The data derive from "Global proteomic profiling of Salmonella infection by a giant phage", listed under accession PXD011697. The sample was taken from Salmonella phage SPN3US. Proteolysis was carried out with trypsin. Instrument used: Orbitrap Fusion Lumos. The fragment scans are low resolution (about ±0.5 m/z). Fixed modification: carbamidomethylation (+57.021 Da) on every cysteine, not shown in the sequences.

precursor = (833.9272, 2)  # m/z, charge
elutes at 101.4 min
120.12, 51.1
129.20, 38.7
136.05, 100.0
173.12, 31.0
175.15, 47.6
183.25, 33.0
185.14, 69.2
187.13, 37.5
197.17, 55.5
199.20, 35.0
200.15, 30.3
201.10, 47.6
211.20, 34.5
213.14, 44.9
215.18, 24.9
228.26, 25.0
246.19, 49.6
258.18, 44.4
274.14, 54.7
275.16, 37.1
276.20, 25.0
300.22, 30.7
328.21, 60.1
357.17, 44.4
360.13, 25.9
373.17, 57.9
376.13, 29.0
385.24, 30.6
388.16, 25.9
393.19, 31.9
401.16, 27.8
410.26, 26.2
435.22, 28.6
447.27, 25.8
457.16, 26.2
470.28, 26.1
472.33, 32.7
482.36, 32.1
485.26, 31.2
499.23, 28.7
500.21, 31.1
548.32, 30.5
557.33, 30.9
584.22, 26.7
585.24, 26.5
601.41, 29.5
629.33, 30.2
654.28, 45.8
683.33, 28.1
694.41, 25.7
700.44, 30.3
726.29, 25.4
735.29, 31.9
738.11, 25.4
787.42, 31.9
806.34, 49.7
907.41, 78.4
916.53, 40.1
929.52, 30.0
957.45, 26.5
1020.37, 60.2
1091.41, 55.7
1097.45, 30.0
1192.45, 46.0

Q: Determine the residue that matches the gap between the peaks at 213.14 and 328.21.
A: The gap comes to 115.07. The residue that fits is aspartate (D), residue mass 115.03.

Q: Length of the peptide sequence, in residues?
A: Number of residues: 15.

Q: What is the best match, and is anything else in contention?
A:
#1 LVDFTALTANLDMSR (0.99)

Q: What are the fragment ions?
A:
120.12	immonium F
175.15	y1
185.14	a2
213.14	b2
300.22	a3
328.21	b3
376.13	y3-NH3
393.19	y3
447.27	a4
457.16	b4-H2O
629.33	b6-H2O
735.29	y6
806.34	y7
907.41	y8
1020.37	y9
1091.41	y10
1192.45	y11

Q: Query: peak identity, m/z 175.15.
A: m/z 175.15 is labelled y1, which refers to the last residue (R), charge 1+.

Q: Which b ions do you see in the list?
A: b2 and b3.